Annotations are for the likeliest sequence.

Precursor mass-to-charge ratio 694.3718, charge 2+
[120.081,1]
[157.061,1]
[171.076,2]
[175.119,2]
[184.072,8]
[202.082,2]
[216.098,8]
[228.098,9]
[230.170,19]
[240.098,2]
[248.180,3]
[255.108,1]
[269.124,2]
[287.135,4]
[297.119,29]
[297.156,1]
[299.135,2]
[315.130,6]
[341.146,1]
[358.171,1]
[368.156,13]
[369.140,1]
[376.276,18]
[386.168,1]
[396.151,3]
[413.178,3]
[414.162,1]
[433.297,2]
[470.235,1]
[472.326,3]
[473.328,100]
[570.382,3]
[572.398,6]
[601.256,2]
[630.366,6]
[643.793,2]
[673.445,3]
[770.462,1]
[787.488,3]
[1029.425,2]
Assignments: 376.276 -> y1, 473.328 -> y2, 572.398 -> y3, 673.445 -> y4, 787.488 -> y5, 228.098 -> b2, 315.130 -> b3, 386.168 -> b4, 601.256 -> b6, 770.462 -> y5-NH3, 297.119 -> b3-H2O, 368.156 -> b4-H2O, 369.140 -> b4-NH3, 287.135 -> a3, 358.171 -> a4, 184.072 -> int. NS-H2O, 202.082 -> int. NS, 216.098 -> int. NT, 230.170 -> tag ion
Match: [Acetyl]-ANSANTNTVPK[TMT6plex] (confidence 0.99)
PTMs: acetylation on the N-terminus and a TMT 6/10/11-plex tag on K11 | Formula: C55[13C]4H99N16[15N]O21 | Precursor mass error: -1.1 ppm | Explained intensity: 83% | Bond coverage: 8 of 10 | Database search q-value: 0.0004 | From protein: Transcription initiation factor IIA subunit 1 (GTF2A1, P52655) | Location: 2-12 | Protein's organism: Homo sapiens | Measured neutral mass: 1386.729 Da

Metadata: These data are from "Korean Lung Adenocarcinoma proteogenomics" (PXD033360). The sample comes from Homo sapiens. Recorded for this sample: material: lung tissue; clinical group: never-smoker lung adenocarcinoma without EGFR or ALK alteration; extract: tryptic peptides, high-pH reversed-phase fraction, global proteome; fraction: 18. The enzyme used for digestion was trypsin. Recorded with HCD fragmentation (instrument: Q Exactive).